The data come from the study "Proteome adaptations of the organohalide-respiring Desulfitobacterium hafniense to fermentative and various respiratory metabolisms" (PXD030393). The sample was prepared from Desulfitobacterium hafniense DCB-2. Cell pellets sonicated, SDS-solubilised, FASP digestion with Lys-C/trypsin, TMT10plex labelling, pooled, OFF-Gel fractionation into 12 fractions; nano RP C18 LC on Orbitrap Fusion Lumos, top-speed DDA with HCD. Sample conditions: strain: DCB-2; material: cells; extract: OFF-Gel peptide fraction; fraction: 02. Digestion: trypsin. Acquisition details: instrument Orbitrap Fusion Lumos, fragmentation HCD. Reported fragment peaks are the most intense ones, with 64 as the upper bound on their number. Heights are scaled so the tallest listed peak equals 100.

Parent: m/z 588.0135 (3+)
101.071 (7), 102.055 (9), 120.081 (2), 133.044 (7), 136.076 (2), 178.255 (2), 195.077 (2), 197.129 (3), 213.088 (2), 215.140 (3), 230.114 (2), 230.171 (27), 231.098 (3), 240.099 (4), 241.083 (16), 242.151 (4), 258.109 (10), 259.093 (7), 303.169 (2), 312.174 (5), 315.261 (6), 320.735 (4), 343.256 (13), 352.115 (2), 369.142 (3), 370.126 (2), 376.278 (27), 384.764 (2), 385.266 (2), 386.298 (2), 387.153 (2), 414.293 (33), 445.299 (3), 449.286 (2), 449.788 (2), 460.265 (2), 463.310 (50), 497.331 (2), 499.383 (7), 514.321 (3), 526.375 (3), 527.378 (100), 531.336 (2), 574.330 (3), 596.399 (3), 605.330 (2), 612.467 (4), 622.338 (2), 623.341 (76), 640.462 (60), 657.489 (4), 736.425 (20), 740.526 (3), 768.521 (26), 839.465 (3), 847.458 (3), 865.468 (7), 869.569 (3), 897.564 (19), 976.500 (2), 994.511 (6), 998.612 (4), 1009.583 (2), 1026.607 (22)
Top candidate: (+229.16)-IALIQEEIC(+57.02)SK(+229.16)
Confidence in the match: almost certain
Other possibilities: none
PTMs: a TMT 6/10/11-plex tag on the N-terminus, carbamidomethylation on C9 and a TMT 6/10/11-plex tag on K11; Molecular formula: C72[13C]8H138N16[15N]2O23S; Precursor mass error: +4.2 ppm; Cleavages seen: 10 of 10; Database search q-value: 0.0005; Organism: Desulfitobacterium hafniense; Observed mass: 1761.019 Da
Labelled peaks: 101.071: Imm-Q; 102.055: Imm-E; 133.044: Imm-C(cam); 230.114: int QE-CO; 230.171: intact tag; 231.098: int EE-CO; 240.099: int QE-H2O; 241.083: int EE-H2O; 242.151: int IQ; 258.109: int QE; 259.093: int EE; 303.169: y3-H2O++; 312.174: y3++; 315.261: a1+; 343.256: b1+; 369.142: int QEE-H2O; 376.278: y1+; 386.298: a2+; 387.153: int QEE; 414.293: b2+; 445.299: y2-H2O+; 463.310: y2+; 499.383: a3+; 527.378: b3+; 605.330: y3-H2O+; 612.467: a4+; 623.341: y3+; 640.462: b4+; 736.425: y4+; 740.526: a5+; 768.521: b5+; 847.458: y5-H2O+; 865.468: y5+; 869.569: a6+; 897.564: b6+; 976.500: y6-H2O+; 994.511: y6+; 998.612: a7+; 1009.583: b7-NH3+; 1026.607: b7+